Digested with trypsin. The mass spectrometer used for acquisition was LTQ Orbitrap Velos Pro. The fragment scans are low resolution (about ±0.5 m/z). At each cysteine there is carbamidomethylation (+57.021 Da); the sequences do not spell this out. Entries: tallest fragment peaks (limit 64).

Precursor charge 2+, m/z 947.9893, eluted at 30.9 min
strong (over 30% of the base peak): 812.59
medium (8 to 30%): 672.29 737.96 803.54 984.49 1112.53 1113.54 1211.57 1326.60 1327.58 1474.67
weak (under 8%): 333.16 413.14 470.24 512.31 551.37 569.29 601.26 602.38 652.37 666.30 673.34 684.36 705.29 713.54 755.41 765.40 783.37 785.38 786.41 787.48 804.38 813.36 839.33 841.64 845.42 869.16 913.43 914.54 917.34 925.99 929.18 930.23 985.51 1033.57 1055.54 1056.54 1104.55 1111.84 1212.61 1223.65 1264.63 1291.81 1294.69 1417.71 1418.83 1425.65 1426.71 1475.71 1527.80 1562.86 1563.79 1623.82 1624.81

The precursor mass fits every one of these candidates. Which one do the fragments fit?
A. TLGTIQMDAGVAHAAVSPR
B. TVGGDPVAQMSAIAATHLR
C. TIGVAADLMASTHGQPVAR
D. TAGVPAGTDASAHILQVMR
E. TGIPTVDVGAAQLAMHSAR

E, sequence TGIPTVDVGAAQLAMHSAR. Matched b and y ion counts: 3 for A, 2 for B, 3 for C, 1 for D and 22 for E.

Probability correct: 99%
Interpreted peaks: y3 (333.16) | b6-H2O (551.37) | b6 (569.29) | y5 (601.26) | y5+i (602.38) | b7-H2O (666.30) | y6 (672.29) | y6+i (673.34) | b7 (684.36) | b8-H2O (765.40) | b8 (783.37) | y7 (785.38) | y7+i (786.41) | y16-H2O(2+) (803.54) | y16(2+) (812.59) | y17(2+) (869.16) | y8 (913.43) | y8+i (914.54) | y9 (984.49) | y9+i (985.51) | y10 (1055.54) | y10+i (1056.54) | y11 (1112.53) | y11+i (1113.54) | y12 (1211.57) | y12+i (1212.61) | b13 (1223.65) | b14 (1294.69) | y13 (1326.60) | y13+i (1327.58) | b16 (1562.86) | b16+i (1563.79) | y16 (1623.82) | y16+i (1624.81)